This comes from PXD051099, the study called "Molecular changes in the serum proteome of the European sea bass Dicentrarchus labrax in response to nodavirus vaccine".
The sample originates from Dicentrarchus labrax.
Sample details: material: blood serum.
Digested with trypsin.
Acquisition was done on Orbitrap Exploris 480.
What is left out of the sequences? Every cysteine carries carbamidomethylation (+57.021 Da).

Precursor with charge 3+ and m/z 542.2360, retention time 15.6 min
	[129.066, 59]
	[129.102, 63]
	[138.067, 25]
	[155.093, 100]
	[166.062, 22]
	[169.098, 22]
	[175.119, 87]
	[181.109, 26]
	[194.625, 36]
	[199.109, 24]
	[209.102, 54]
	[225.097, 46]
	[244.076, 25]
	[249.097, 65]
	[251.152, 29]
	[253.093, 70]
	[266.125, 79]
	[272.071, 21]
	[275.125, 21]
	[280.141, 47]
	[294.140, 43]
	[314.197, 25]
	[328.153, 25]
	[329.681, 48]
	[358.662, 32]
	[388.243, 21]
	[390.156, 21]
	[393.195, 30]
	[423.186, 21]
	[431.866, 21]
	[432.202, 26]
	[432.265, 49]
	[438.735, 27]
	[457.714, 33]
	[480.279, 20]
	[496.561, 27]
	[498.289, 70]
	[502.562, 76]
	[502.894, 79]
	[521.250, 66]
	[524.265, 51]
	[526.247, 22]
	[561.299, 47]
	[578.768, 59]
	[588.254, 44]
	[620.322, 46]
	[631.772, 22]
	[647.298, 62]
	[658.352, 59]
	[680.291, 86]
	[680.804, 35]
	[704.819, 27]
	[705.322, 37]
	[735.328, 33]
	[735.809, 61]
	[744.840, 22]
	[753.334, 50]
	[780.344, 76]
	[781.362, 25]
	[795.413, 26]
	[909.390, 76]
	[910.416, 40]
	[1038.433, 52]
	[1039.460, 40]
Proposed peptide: HQPSHEECVQMSR (prob. 0.99)
Precursor error: -1.3 ppm
Explained intensity: 34%
Cleavages seen: 10 of 12
Source protein: Vitronectin b (vtnb, A0A8C4D8N5)
Residues: 251-263
Residues the ladder does not order: H1-Q2, M11-S12
Labelled peaks: y1 175.119; b2-NH3 249.097; b2 266.125; b5++ 294.140; b6++ 358.662; y3 393.195; b7++ 423.186; b4-H2O 432.202; y4 521.250; y9++ 588.254; y5 620.322; y10++ 631.772; y11++ 680.291; y12-H2O++ 735.328; y12-NH3++ 735.809; y6 780.344; y7 909.390; y8 1038.433